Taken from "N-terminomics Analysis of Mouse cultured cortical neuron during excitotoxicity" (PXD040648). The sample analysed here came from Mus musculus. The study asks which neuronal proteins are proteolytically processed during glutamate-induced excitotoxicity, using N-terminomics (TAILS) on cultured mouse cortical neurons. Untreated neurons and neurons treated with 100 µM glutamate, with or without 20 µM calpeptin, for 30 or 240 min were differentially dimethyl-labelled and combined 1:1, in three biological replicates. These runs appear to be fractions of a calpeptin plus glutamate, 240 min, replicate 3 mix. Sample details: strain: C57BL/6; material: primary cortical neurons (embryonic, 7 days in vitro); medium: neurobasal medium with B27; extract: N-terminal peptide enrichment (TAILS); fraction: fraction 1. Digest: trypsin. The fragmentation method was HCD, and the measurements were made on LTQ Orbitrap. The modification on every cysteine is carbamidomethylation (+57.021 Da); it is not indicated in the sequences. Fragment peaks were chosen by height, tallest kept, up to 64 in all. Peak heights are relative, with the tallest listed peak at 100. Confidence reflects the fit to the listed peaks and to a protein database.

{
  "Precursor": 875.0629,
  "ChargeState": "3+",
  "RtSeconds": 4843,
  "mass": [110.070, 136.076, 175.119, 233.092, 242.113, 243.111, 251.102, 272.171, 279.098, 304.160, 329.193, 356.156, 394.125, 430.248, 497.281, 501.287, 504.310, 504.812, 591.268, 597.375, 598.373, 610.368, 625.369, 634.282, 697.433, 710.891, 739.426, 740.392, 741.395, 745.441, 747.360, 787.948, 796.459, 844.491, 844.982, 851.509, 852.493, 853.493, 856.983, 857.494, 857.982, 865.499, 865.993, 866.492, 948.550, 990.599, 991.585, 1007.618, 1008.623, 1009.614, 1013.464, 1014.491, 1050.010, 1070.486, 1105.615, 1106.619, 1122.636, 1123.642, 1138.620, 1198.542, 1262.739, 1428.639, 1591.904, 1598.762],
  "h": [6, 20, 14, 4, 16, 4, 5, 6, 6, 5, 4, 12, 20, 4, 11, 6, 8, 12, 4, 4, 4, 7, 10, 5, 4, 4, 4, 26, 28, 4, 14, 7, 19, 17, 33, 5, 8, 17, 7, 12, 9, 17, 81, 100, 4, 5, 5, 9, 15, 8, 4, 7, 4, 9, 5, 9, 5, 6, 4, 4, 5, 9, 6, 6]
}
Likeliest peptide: YDDMAAAMK[+28.0313]AVTEQGHELSNEER [fairly high, 85%]; else something unlisted [very low, 15%]
Modifications: dimethylation on K9; Elemental formula: C108H171N31O41S2; Protein match: 14-3-3 protein beta/alpha (Ywhab, Q9CQV8); Protein positions: 21-43; Taxon: Mus musculus; Observed mass: 2622.167 Da
Fragment assignments: 136.076 (Imm-Y); 394.125 (b3); 175.119 (y1); 747.360 (y6); 1070.486 (y9); 1428.639 (y12); 1014.491 (y18++); 1598.762 (y14); 110.070 (Imm-H); 279.098 (b2); 634.282 (y5); 304.160 (y2); 251.102 (a2); 1013.464 (y8); 591.268 (y10-NH3++); 1050.010 (y19++); 1198.542 (y10)